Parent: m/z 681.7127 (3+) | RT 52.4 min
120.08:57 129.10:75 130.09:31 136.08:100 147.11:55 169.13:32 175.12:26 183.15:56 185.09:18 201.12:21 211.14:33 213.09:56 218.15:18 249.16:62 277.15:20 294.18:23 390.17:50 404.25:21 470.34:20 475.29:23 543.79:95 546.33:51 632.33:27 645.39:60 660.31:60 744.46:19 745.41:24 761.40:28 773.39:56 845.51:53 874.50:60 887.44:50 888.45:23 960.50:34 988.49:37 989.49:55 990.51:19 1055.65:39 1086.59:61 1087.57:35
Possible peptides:
- DRPAGYLNTPLTVVAAGLSK: firm, 99%
Mods: none
Intensity explained: 43%
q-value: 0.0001
Observed mass: 2042.116 Da
Order taken from the database: D1-Y6, P10-L11, G17-S19
Peaks accounted for: 147.11 [y1+] | 404.25 [y4+] | 475.29 [y5+] | 546.33 [y6+] | 645.39 [y7+] | 744.46 [y8+] | 845.51 [y9+] | 1055.65 [y11+] | 660.31 [b6+] | 773.39 [b7+] | 887.44 [b8+] | 988.49 [b9+] | 129.10 [y1-H2O+] | 130.09 [y1-NH3+] | 136.08 [immonium Y]

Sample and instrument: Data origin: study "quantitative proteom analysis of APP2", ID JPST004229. Taxonomy: Arabidopsis thaliana. The study examines how Rubisco large subunit (RbcL) in Arabidopsis is processed at its N-terminus by chloroplast aminopeptidases (MetAP1C, AMPP2) and the acetyltransferase GNAT7. It asks how disrupting this pathway affects Rubisco assembly, stimulation and stability. This dataset is a quantitative proteome analysis related to AMPP2. The enzyme used for digestion was trypsin. For these measurements the instrument was Orbitrap Exploris 480 and fragmentation was done by HCD.